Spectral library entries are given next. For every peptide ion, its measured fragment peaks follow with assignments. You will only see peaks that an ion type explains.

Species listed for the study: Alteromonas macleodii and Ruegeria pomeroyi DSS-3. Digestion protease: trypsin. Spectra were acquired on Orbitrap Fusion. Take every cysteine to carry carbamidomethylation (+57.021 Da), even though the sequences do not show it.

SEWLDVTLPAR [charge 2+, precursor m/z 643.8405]
| 159.092 | 100 | "immonium W"
| 175.119 | 14 | "y1"
| 189.087 | 16 | "a2"
| 217.082 | 20 | "b2"
| 326.182 | 19 | "y3-NH3"
| 343.208 | 30 | "y3"
| 385.149 | 4 | "b3-H2O"
| 403.161 | 25 | "b3"
| 415.197 | 10 | "int WLD"
| 456.293 | 15 | "y4"
| 516.245 | 4 | "b4"
| 557.340 | 46 | "y5"
| 656.408 | 40 | "y6"
| 771.435 | 86 | "y7"
| 884.519 | 45 | "y8"
| 1070.598 | 17 | "y9"
Confidence: confident, 99%

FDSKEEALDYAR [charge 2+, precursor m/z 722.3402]
| 175.119 | 29 | "y1"
| 235.105 | 19 | "a2"
| 263.102 | 27 | "b2"
| 409.219 | 55 | "y3"
| 524.245 | 21 | "y4"
| 547.776 | 17 | "y9²⁺"
| 591.293 | 30 | "y10²⁺"
| 708.367 | 45 | "y6"
| 837.408 | 61 | "y7"
| 966.451 | 100 | "y8"
Confidence: confident, 99%

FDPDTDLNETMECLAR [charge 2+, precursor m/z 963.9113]
| 175.119 | 34 | "y1"
| 185.092 | 16 | "int DP-CO"
| 213.087 | 62 | "int DP"
| 217.081 | 8 | "int DT"
| 235.107 | 15 | "a2"
| 246.156 | 28 | "y2"
| 263.103 | 19 | "b2"
| 296.124 | 9 | "int PDT-H2O"
| 314.134 | 31 | "int PDT"
| 359.240 | 10 | "y3"
| 429.161 | 72 | "int DPDT"
| 519.270 | 26 | "y4"
| 542.242 | 14 | "int PDTDL"
| 648.313 | 27 | "y5"
| 656.286 | 8 | "int PDTDLN"
| 779.352 | 32 | "y6"
| 804.342 | 9 | "b7"
| 823.860 | 11 | "y14-H2O²⁺"
| 832.864 | 32 | "y14²⁺"
| 880.401 | 63 | "y7"
| 1009.441 | 52 | "y8"
| 1106.465 | 10 | "y9-NH3"
| 1123.486 | 100 | "y9"
| 1236.566 | 47 | "y10"
| 1351.598 | 42 | "y11"
| 1452.646 | 40 | "y12"
| 1567.668 | 20 | "y13"
| 1664.716 | 16 | "y14"
Confidence: confident, 99%